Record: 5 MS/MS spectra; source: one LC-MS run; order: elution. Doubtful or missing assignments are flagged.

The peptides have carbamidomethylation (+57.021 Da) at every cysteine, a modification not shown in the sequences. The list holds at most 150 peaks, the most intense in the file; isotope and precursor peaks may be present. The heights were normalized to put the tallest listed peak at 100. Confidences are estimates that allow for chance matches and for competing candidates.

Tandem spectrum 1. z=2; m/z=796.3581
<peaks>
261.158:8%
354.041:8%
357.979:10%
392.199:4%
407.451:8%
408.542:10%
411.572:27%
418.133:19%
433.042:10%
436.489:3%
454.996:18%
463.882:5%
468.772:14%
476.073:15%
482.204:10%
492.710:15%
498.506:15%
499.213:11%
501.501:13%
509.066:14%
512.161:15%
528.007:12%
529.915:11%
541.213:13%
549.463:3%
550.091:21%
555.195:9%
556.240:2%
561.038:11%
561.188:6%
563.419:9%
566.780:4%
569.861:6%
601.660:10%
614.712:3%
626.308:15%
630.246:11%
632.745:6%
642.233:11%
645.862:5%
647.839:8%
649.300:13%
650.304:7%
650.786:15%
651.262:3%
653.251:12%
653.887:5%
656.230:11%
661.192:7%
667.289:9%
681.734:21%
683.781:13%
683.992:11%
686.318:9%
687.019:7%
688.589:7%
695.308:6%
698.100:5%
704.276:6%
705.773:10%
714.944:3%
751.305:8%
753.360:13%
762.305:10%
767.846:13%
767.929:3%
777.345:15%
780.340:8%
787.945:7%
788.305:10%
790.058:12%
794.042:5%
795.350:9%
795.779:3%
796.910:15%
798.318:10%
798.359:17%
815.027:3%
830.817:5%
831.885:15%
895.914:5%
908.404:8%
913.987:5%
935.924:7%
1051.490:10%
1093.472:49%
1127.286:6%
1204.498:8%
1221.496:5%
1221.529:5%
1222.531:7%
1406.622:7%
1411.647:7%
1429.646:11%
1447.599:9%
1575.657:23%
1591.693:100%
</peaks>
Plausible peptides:
#1 GQGQQGQMQEQMNK: 0.90
Molecular formula: C61H102N22O24S2
Calculated monoisotopic mass: 1590.6879 Da
Precursor mass error: +8.6 ppm
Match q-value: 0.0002
From protein: TIGR02302 family protein (BruAb1_1960, Q57AS0)
Species: Brucella abortus
Residues the ladder does not order: G3-Q4, E10-Q11, N13-K14
Fragment assignments: 261.158 = y(2)+ | 392.199 = y(3)+ | 482.204 = b(5)-NH3+ | 556.240 = b(6)+ | 649.300 = y(5)+ | 650.304 = y(5)+ iso1 | 667.289 = b(7)-NH3+ | 695.308 = y(12)-NH3++ | 767.846 = y(13)++ | 777.345 = y(6)+ | 798.318 = b(8)-NH3+ | 908.404 = y(7)+ | 1093.472 = y(9)+ | 1204.498 = y(10)-NH3+ | 1221.529 = y(10)+ | 1222.531 = y(10)+ iso1 | 1406.622 = y(12)+ | 1591.693 = precursor+

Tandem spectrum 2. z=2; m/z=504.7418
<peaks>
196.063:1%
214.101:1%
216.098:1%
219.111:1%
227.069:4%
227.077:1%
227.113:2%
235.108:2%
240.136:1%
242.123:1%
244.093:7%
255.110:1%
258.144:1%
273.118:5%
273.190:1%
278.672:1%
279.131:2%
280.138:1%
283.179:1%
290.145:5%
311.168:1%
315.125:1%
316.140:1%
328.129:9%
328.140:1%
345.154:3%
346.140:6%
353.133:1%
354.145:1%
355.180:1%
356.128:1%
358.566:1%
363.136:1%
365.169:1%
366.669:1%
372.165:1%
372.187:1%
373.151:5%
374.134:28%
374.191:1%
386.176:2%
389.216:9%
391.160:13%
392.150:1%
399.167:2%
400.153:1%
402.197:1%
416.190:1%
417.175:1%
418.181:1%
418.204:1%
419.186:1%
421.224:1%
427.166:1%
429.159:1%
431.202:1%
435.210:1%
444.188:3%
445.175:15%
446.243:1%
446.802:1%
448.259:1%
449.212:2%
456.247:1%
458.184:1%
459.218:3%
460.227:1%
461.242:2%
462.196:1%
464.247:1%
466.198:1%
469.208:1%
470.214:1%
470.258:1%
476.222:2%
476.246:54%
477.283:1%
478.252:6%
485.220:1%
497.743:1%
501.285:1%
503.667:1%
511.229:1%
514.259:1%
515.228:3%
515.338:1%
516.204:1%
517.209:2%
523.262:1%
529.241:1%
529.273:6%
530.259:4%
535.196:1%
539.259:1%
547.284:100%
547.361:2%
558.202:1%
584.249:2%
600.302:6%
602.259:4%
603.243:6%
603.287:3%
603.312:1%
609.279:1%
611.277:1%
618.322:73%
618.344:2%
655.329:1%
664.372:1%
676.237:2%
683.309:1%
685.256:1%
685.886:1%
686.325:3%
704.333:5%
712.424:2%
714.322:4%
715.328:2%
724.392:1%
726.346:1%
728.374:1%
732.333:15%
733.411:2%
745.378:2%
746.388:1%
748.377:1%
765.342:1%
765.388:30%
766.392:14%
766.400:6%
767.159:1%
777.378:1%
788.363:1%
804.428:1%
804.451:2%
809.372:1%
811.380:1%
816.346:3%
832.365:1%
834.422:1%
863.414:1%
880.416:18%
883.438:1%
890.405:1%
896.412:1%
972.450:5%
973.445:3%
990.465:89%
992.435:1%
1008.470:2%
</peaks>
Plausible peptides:
#1 QDFAASVDR: 0.99
Molecular formula: C42H65N13O16
Calculated monoisotopic mass: 1007.4672 Da
Precursor mass error: +1.8 ppm
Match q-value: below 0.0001
From protein: Beta sliding clamp (dnaN, Q57G09)
Species: Brucella abortus
Residues the ladder does not order: D8-R9
Fragment assignments: 216.098 = a(2)+ | 219.111 = FA internal | 227.069 = b(2)-NH3+ | 240.136 = ASV-H2O internal | 244.093 = b(2)+ | 258.144 = ASV internal | 273.118 = y(2)-NH3+ | 290.145 = y(2)+ | 372.187 = y(3)-NH3+ | 373.151 = b(3)-H2O+ | 374.134 = b(3)-NH3+ | 374.191 = y(7)-H2O++ | 389.216 = y(3)+ | 391.160 = b(3)+ | 444.188 = b(4)-H2O+ | 445.175 = b(4)-NH3+ | 459.218 = y(4)-NH3+ | 462.196 = b(4)+ | 476.246 = y(4)+ | 515.228 = b(5)-H2O+ | 516.204 = b(5)-NH3+ | 529.273 = y(5)-H2O+ | 530.259 = y(5)-NH3+ | 547.284 = y(5)+ | 600.302 = y(6)-H2O+ | 602.259 = b(6)-H2O+ | 603.243 = b(6)-NH3+ | 618.322 = y(6)+ | 765.388 = y(7)+ | 766.392 = y(7)+ iso1 | 816.346 = b(8)-H2O+ | 880.416 = y(8)+ | 1008.470 = precursor+

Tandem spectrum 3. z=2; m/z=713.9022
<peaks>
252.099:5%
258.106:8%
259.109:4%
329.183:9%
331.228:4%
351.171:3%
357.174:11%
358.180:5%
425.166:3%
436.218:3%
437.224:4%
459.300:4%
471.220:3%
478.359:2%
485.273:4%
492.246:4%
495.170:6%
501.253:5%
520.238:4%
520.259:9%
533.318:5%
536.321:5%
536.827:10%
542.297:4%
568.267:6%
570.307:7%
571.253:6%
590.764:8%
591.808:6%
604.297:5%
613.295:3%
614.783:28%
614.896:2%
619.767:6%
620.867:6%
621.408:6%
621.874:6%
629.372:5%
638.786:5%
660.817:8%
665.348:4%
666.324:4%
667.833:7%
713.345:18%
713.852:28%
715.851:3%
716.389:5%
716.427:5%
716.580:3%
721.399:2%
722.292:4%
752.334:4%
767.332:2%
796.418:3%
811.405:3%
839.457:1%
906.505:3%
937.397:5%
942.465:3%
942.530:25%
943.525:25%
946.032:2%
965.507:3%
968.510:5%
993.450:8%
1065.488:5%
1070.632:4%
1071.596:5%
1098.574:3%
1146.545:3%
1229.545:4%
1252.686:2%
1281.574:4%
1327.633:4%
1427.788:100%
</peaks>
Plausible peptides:
#1 ADAVKPGLSEQALK: 0.90
Molecular formula: C62H107N17O21
Calculated monoisotopic mass: 1425.7827 Da
Precursor mass error: +5.0 ppm
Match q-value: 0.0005
From protein: PolyA polymerase family protein (BruAb1_1542, Q57BW5)
Species: Brucella abortus
Residues the ladder does not order: A1-D2, P6-S9, A12-K14
Fragment assignments: 258.106 = b(3)+ | 329.183 = a(4)+ | 331.228 = y(3)+ | 357.174 = b(4)+ | 358.180 = b(4)+ iso1 | 459.300 = y(4)+ | 485.273 = b(5)+ | 620.867 = y(12)++ | 839.457 = b(9)+ | 942.530 = y(9)+ | 968.510 = b(10)+ | 1070.632 = y(10)+

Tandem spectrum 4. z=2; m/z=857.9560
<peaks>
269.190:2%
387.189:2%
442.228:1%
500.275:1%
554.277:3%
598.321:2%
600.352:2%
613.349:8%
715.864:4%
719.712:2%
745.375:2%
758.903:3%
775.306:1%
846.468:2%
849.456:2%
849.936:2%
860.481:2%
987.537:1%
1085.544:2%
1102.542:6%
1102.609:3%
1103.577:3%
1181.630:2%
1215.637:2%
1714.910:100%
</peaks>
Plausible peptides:
#1 LSGELLDAANNRGSAVK: 0.60
#2 something else: 0.40
Fragment assignments: 387.189 = b(4)+ | 500.275 = b(5)+ | 600.352 = y(6)-NH3+ | 613.349 = b(6)+ | 849.456 = precursor-NH3++ | 987.537 = y(10)+ | 1085.544 = y(11)-NH3+ | 1102.542 = y(11)+ | 1215.637 = y(12)+ | 1714.910 = precursor+

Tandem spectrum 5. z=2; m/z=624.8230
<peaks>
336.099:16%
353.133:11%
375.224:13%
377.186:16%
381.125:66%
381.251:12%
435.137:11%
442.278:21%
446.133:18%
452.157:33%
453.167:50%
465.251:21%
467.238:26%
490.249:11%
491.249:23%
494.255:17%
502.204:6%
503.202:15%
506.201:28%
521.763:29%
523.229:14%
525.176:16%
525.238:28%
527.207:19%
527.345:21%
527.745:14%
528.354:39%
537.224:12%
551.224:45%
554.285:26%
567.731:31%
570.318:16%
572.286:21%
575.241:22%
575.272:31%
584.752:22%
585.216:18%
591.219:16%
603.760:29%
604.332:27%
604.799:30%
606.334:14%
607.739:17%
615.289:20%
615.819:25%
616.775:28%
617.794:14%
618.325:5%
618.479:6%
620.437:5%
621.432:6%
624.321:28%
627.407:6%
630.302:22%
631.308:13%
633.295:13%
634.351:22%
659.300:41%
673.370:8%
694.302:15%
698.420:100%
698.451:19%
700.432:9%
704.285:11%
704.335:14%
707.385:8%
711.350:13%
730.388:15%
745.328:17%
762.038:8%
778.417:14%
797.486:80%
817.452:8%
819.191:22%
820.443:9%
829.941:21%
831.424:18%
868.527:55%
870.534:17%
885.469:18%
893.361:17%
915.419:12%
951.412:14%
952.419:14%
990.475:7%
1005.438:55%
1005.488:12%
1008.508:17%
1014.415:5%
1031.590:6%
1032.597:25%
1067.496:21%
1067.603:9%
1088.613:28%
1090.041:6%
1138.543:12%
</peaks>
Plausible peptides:
#1 CGYAVGNPVAIK: 0.99
Molecular formula: C55H89N15O16S
Calculated monoisotopic mass: 1247.6332 Da
Precursor mass error: -1.4 ppm
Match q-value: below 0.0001
From protein: histidinol-phosphate transaminase (BruAb1_0653, Q57EA6)
Species: Brucella abortus
Residues the ladder does not order: G6-N7, P8-K12
Fragment assignments: 353.133 = a(3)+ | 381.125 = b(3)+ | 381.251 = PVAI internal | 452.157 = b(4)+ | 527.345 = y(5)+ | 551.224 = b(5)+ | 615.819 = precursor-H2O++ | 698.420 = y(7)+ | 704.285 = b(7)-H2O+ | 797.486 = y(8)+ | 868.527 = y(9)+ | 1031.590 = y(10)+ | 1088.613 = y(11)+

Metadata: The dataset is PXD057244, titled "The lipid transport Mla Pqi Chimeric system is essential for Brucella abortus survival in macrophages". Material from Brucella abortus was analysed. Sample details: material: cell lysate; extract: Strep-tag affinity pull-down of MpcA (MagStrep XT beads). The protease here was trypsin. Source instrument: timsTOF Pro.